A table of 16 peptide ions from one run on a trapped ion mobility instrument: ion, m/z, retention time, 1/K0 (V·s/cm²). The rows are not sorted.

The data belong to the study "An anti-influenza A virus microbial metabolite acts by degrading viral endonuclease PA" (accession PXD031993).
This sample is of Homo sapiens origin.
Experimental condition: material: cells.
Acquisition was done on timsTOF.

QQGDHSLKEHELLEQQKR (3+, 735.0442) RT 8.8 min; 1/K0 = 0.970
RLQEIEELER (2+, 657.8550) RT 28.0 min; 1/K0 = 0.971
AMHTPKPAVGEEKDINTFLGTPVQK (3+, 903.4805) RT 39.7 min; 1/K0 = 1.031
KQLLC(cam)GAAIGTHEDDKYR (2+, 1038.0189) RT 19.2 min; 1/K0 = 1.194
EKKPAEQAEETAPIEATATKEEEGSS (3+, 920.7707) RT 20.4 min; 1/K0 = 1.008
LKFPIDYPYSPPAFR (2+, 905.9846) RT 67.5 min; 1/K0 = 1.139
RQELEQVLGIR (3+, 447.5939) RT 42.3 min; 1/K0 = 0.761
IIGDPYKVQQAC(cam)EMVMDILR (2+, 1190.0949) RT 83.0 min; 1/K0 = 1.314
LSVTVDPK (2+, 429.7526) RT 23.1 min; 1/K0 = 0.803
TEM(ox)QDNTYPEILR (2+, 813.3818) RT 39.2 min; 1/K0 = 1.054
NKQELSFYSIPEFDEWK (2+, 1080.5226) RT 72.4 min; 1/K0 = 1.216
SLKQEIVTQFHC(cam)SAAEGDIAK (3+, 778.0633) RT 39.6 min; 1/K0 = 1.007
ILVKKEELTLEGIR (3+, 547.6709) RT 38.2 min; 1/K0 = 0.883
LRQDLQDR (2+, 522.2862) RT 7.4 min; 1/K0 = 0.879
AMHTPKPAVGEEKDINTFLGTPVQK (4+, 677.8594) RT 39.6 min; 1/K0 = 0.970
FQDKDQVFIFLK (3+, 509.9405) RT 60.9 min; 1/K0 = 0.835